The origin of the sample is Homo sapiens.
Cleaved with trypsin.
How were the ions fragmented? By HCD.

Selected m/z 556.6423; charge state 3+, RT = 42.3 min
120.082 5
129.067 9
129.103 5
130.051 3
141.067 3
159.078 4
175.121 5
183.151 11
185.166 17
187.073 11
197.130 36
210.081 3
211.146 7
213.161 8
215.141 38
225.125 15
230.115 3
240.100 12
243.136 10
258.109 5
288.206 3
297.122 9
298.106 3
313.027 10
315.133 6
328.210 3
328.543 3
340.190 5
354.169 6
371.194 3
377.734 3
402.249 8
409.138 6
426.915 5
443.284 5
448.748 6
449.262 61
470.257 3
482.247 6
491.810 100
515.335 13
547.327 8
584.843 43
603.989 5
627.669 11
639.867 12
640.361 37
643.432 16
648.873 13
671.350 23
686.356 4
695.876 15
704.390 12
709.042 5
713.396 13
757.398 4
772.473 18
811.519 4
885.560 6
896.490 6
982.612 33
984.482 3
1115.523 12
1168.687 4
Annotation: 491.810 -> y8++ | 584.843 -> y10++ | 215.141 -> a2 | 640.361 -> y11-NH3++ | 982.612 -> y8 | 772.473 -> y6 | 643.432 -> y5 | 225.125 -> b2-H2O | 713.396 -> y12++ | 515.335 -> y4 | 648.873 -> y11++ | 704.390 -> y12-H2O++ | 639.867 -> y11-H2O++ | 240.100 -> internal-EQ-H2O | 183.151 -> internal-PL-CO | 187.073 -> internal-GE | 243.136 -> b2 | 297.122 -> internal-EQG-H2O | 402.249 -> y3 | 547.327 -> y9-H2O++ | 211.146 -> internal-PL | 354.169 -> b3-H2O | 885.560 -> y7 | 315.133 -> internal-EQG | 443.284 -> y7++ | 340.190 -> internal-EPL | 175.121 -> y1 | 258.109 -> internal-EQ | 159.078 -> internal-GE-CO | 1168.687 -> y10 | 288.206 -> y2 | 230.115 -> internal-EQ-CO | 371.194 -> internal-LEQ | 377.734 -> y6-H2O++
Candidates, best first:
1) ELEQGEPLEKLNLR	99%
PTMs: none
Elemental formula: C72H122N20O25
Theoretical neutral mass: 1666.8890 Da
Explained intensity: 63%
Protein: Fermitin family homolog 1 (FERMT1, Q9BQL6)
Position in protein: 408-421
Organism: Homo sapiens
Observed mass: 1666.905 Da
Order taken from the database: E1-L2, G5-E6